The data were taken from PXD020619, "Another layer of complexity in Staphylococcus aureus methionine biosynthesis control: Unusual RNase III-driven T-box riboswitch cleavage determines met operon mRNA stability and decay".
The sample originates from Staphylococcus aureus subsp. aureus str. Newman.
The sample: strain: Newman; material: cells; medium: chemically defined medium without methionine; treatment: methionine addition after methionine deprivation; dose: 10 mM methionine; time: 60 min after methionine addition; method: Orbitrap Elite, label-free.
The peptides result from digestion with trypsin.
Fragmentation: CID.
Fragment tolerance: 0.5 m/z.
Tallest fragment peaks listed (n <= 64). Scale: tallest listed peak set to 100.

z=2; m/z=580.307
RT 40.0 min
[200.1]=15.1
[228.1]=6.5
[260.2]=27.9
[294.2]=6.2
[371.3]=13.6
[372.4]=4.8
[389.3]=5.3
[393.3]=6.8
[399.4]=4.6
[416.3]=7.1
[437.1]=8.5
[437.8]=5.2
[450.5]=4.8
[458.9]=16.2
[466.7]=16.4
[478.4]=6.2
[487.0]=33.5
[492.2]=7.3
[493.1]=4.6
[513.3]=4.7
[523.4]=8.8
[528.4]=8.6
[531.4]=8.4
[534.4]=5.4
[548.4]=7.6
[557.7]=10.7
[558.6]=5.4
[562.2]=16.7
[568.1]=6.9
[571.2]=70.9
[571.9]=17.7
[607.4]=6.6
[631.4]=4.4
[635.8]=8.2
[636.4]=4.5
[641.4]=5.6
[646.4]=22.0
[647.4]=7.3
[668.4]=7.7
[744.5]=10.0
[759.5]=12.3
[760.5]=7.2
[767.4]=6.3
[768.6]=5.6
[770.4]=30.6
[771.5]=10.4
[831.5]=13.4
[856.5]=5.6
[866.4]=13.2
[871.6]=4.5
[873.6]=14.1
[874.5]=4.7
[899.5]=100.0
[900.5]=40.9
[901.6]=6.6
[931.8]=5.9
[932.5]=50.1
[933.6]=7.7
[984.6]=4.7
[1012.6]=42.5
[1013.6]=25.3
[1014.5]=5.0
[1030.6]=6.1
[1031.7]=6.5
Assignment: (cam)-GLTSHDVVFK
Probability correct: 75%
Other possibilities: none in contention
Peaks accounted for:
294.2  y2
393.3  y3
492.2  y4
607.4  y5
744.5  y6
831.5  y7
932.5  y8
466.7  y8 2+
523.4  y9 2+
228.1  b2
416.3  b4
668.4  b6
767.4  b7
866.4  b8
1013.6  b9
200.1  a2
571.2  prec-H2O 2+
933.6  y8 isotope
1014.5  b9 isotope